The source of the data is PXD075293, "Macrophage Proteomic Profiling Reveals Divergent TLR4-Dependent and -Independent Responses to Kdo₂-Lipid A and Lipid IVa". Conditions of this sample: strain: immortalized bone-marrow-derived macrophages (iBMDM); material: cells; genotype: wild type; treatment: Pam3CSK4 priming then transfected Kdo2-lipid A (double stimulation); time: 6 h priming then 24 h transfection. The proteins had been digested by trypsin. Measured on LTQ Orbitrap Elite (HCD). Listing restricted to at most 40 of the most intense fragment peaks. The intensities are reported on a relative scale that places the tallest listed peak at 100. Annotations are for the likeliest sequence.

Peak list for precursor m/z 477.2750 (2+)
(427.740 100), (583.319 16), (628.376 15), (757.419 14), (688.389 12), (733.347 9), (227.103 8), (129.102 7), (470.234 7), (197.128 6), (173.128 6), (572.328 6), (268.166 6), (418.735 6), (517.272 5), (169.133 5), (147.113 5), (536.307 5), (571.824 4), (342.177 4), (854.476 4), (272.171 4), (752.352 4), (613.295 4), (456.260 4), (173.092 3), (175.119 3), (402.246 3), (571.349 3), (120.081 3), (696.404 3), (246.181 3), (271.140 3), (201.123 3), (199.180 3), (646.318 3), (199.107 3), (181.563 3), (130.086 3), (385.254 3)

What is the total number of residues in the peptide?
It contains 9 residues.

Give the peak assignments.
y1+ +R (175.119), y2+ +P (272.171), y3+ +I (385.254), y5+ +SV (571.349), y6+ +G (628.376), y7+ +E (757.419), y8+ +P (854.476), y8++ (427.740), b2+ +VP (197.128), y8-H2O++ (418.735), a2+ (169.133), internal PE-CO (199.107), internal PE (227.103)

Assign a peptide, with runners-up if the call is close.
VPEGSVIPR - high

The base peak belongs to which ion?
The peak at m/z 427.740 is the ion y8++, which here means the last 8 residues (PEGSVIPR), charge 2+.

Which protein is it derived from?
Nicotinamide phosphoribosyltransferase (Nampt, Q99KQ4), residues 119 to 127.

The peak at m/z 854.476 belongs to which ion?
What appears at m/z 854.476 is y8+, namely the last 8 residues (PEGSVIPR), charge 1+.